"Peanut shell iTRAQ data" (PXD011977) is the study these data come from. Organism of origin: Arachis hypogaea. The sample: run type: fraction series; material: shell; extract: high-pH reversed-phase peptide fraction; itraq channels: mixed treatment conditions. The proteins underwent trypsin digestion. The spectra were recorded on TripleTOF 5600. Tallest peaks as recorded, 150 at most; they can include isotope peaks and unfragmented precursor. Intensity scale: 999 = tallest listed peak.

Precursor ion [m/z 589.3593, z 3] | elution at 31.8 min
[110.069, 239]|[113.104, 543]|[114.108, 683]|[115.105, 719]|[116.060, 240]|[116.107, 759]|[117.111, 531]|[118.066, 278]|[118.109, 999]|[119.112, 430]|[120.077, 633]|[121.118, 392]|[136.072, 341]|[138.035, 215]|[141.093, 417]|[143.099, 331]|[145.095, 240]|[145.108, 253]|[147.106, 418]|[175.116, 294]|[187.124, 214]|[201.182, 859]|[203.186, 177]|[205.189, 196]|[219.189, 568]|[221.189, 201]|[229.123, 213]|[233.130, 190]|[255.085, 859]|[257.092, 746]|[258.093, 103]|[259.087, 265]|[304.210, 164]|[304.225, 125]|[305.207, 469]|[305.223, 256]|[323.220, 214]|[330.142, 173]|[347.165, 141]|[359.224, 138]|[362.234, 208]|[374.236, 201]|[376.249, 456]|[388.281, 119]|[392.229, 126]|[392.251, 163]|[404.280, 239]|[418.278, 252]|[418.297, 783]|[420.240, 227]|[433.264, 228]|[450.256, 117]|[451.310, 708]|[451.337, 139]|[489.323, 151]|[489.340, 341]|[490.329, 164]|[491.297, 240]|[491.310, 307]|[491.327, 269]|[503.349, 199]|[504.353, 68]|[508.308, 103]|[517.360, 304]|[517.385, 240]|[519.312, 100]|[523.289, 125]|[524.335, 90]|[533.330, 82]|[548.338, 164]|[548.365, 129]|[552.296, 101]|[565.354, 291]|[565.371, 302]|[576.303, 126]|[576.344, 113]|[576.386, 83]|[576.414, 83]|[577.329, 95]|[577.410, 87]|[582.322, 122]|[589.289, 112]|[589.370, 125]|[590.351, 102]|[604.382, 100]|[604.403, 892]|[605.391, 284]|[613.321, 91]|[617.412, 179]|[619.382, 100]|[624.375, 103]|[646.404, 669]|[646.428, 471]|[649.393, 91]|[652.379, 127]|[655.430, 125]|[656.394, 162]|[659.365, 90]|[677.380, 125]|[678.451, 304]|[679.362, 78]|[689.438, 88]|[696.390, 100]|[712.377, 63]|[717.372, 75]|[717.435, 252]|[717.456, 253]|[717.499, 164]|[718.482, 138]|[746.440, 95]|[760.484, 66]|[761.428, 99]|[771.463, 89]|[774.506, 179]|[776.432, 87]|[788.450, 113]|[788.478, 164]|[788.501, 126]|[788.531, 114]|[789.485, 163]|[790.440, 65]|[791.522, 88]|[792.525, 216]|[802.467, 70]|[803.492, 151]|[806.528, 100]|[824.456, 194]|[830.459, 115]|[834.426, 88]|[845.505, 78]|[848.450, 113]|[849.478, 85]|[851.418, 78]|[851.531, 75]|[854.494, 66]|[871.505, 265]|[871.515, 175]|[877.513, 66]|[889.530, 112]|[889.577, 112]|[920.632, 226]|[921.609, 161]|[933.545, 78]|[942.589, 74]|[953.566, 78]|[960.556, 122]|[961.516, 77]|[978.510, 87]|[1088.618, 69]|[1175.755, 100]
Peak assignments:
- y1 +K(+304.21), 451.310
- y2 +N, 565.354
- y3 +L, 678.451
- y10(3+), 450.256
- b1 +(+304.21)-L, 418.297
- b2 +V, 517.360
- b3 +E, 646.404
- b4 +A, 717.435
- b5 +A, 788.478
- b6 +T, 889.530
- b7 +A, 960.556
- b8 +Q, 1088.618
- y2-NH3, 548.338
- b6-H2O, 871.515
- a5, 760.484
- reporter, 113.104
- reporter, 114.108
- reporter, 115.105
- reporter, 116.107
- reporter, 117.111
- reporter, 118.109
- reporter, 119.112
- reporter, 121.118
- b5 M+1, 789.485
Candidate: (+304.21)-LVEAATAQLNK(+304.21)
Reliability: firm
Next best: n/a
Molecular formula: C64[13C]14H136N20[15N]2O23
Calculated monoisotopic mass: 1765.0559 Da
Precursor mass error: +0.1 ppm
Bond coverage: 10 of 10
Observed mass: 1765.056 Da
Order not shown by the fragments: none